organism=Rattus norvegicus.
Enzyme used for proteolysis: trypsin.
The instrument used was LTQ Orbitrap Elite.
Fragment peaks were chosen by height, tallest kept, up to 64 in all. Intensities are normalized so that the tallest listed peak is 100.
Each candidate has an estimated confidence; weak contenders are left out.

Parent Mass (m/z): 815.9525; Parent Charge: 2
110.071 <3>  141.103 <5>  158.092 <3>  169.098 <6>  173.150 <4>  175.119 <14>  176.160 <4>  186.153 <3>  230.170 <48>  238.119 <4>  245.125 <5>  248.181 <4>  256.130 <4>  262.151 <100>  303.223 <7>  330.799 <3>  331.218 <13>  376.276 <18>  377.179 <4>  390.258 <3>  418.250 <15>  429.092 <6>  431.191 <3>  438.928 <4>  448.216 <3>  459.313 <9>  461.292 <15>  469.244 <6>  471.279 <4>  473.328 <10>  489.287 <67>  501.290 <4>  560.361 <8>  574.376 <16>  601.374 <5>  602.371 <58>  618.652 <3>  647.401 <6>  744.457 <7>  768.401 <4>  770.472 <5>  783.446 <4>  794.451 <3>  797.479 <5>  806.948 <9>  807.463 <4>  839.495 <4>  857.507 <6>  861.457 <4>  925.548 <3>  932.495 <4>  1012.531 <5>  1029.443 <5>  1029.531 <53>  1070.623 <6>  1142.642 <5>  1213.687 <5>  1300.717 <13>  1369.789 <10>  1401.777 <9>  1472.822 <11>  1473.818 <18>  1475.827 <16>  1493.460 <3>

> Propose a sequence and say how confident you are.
{"[+229.1629]-TSAIPASVNLADSR": "firm"}

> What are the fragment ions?
262.151 = y2, 489.287 = b3, 602.371 = b4, 1029.531 = y10, 230.170 = intact tag, 574.376 = a4, 461.292 = a3, 418.250 = b2, 175.119 = y1, 331.218 = b1, 806.948 = p-H2O(2+), 303.223 = a1, 169.098 = int(PA), 857.507 = b7, 469.244 = int(PASVN), 770.472 = b6, 141.103 = int(PA-CO), 245.125 = y2-NH3, 377.179 = y3, 861.457 = y8, 932.495 = y9, 238.119 = int(PAS-H2O), 256.130 = int(PAS), 839.495 = b7-H2O, 471.279 = b3-H2O, 431.191 = y4-NH3, 448.216 = y4, 158.092 = y1-NH3, 390.258 = a2

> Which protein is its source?
Serine/arginine repetitive matrix 2 (Srrm2, A0A8I6A2Y2), residues 2203 to 2216 (not unique: other genes encoding it, 1).

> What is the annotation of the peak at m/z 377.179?
m/z 377.179, ion y3, the last 3 residues (DSR), charge 1+.

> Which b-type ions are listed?
b1, b2, b3, b4, b6 and b7.